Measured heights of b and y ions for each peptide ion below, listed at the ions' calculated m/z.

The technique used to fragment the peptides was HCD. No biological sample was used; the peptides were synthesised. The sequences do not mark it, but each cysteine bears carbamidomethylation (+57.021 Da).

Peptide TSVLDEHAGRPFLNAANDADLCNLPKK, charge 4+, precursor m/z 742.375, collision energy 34
147.113;20 y1
189.087;32 b2
275.208;15 y2
288.155;20 b3
372.261;100 y3
380.213;5 y6++
436.755;11 y7++
485.345;14 y4
494.268;7 y8++
513.263;3 b14+++
516.266;5 b5
529.787;4 y9++
533.767;8 b10++
587.300;4 y10++
599.388;26 y5
655.828;4 b12++
679.840;26 y12++
686.358;5 y18+++
712.370;8 b13++
759.418;55 y6
769.392;40 b14++
782.368;9 b7
804.910;40 b15++
840.429;24 b16++
853.405;11 b8
872.502;27 y7
897.450;14 b17++
954.964;26 b18++
987.529;33 y8
990.482;9 b19++
1047.996;22 b20++
1057.544;9 y19++
1058.566;14 y9
1066.528;11 b10
1173.593;7 y10
1287.636;11 y11
1358.673;6 y12

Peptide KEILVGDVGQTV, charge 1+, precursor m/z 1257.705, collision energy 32
219.134;4 y2
258.145;15 b2
347.193;4 y3
371.229;23 b3
484.313;36 b4
503.282;4 y5
583.381;97 b5
640.403;21 b6
675.331;7 y7
755.430;100 b7
774.399;19 y8
854.498;81 b8
887.483;9 y9
911.520;22 b9
1000.567;5 y10
1039.578;46 b10
1140.626;25 b11

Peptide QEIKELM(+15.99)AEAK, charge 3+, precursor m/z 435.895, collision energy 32
147.113;44 y1
218.150;100 y2
258.108;8 b2
283.136;2 y5++
339.678;3 y6++
347.193;16 y3
418.230;79 y4
468.247;49 y8++
524.789;11 y9++
565.265;35 y5
580.287;10 b10++
589.310;2 y10++
678.349;18 y6
807.392;36 y7
935.487;3 y8

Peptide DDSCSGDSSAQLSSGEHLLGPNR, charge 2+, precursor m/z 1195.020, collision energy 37
175.119;15 y1
231.061;13 b2
318.093;11 b3
386.215;23 y3
443.236;100 y4
556.320;60 y5
565.156;3 b5
640.341;3 y12++
669.404;29 y6
806.463;50 y7
935.506;10 y8
992.527;35 y9
1079.559;45 y10
1166.591;96 y11
1279.675;55 y12
1407.734;24 y13
1478.771;21 y14
1565.803;12 y15
1652.835;6 y16

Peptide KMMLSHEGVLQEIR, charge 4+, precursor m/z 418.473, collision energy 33
144.605;1 y2++
175.119;58 y1
196.095;1 b3++
260.143;4 b2
273.156;1 y4++
288.203;75 y2
364.683;14 b6++
391.183;3 b3
417.246;74 y3
429.204;23 b7++
457.715;100 b8++
504.267;3 b4
507.249;32 b9++
540.793;1 y9++
545.304;39 y4
563.791;4 b10++
591.299;5 b5
627.820;1 b11++
658.388;1 y5
692.342;1 b12++
728.358;9 b6
857.401;10 b7
914.422;10 b8
943.521;1 y8
1013.491;8 b9

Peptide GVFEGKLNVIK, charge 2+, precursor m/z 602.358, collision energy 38
147.113;100 y1
157.097;41 b2
260.197;61 y2
304.166;23 b3
359.265;10 y3
386.258;9 y7++
433.208;5 b4
450.779;5 y8++
473.308;25 y4
490.230;6 b5
524.313;15 y9++
586.392;30 y5
618.325;10 b6
714.487;8 y6
731.409;20 b7
771.509;58 y7
845.452;37 b8
900.551;29 y8
944.520;12 b9
1047.620;24 y9

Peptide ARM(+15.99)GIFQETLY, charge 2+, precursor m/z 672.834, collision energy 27
182.081;44 y1
228.146;4 b2
295.165;61 y2
396.213;6 y3
410.710;14 b7++
475.232;32 b8++
525.255;6 y4
525.755;98 b9++
545.286;31 b5
582.298;34 b10++
692.355;35 b6
820.413;34 b7
949.456;40 b8
1050.504;100 b9
1163.588;33 b10

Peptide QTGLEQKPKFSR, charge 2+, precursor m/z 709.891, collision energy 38
175.119;13 y1
230.114;13 b2
262.151;9 y2
287.135;6 b3
381.735;1 y6++
400.219;3 b4
409.219;10 y3
445.764;1 y7++
510.285;2 y8++
529.262;1 b5
537.314;6 y4
566.827;2 y9++
595.338;5 y10++
634.367;100 y5
645.862;6 y11++
762.462;28 y6
890.521;26 y7
1019.563;24 y8
1132.647;5 y9
1189.669;22 y10
1290.716;2 y11

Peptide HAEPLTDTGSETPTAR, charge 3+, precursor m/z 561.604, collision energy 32
175.119;10 y1
209.103;27 b2
218.103;2 b4++
222.632;17 y4++
246.156;4 y2
273.156;6 y5++
274.645;7 b5++
325.169;12 b6++
338.146;45 b3
347.204;9 y3
382.682;3 b7++
433.206;7 b8++
435.199;26 b4
444.257;100 y4
460.228;2 y9++
461.717;1 b9++
505.233;2 b10++
545.304;70 y5
548.283;62 b5
649.330;21 b6
674.347;42 y6
737.855;1 y14++
761.379;40 y7
764.357;46 b7
818.400;61 y8
865.405;7 b8
919.448;12 y9
922.427;10 b9
1009.458;4 b10
1034.475;10 y10
1135.523;1 y11
1138.501;4 b11
1239.549;1 b12

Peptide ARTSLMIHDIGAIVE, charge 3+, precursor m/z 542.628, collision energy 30
148.060;33 y1
247.129;15 y2
455.750;5 b8++
513.263;27 b9++
569.805;12 b10++
598.316;51 b11++
633.835;100 b12++
660.350;2 b6
690.377;20 b13++
739.911;3 b14++
773.434;5 b7
910.493;2 b8
1266.662;1 b12

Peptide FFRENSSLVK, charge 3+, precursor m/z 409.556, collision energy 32
147.113;100 y1
180.136;1 y3++
223.652;1 y4++
226.126;1 b3++
246.181;55 y2
290.648;1 b4++
295.144;4 b2
347.669;3 b5++
359.265;13 y3
391.185;2 b6++
446.297;17 y4
451.245;6 b3
466.762;25 y8++
533.329;9 y5
540.296;84 y9++
580.288;7 b4
647.372;2 y6
694.331;14 b5
776.415;4 y7
781.363;4 b6
868.395;9 b7
981.479;4 b8

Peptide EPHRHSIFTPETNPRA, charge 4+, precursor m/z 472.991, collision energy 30
172.108;7 y3++
227.103;13 b2
246.156;4 y2
343.209;100 y3
372.680;5 b6++
392.701;10 y7++
429.222;13 b7++
457.252;50 y4
502.757;22 b8++
553.281;70 b9++
558.299;64 y5
616.817;10 y11++
657.322;16 b5
666.328;12 b11++
687.342;11 y6
784.395;6 y7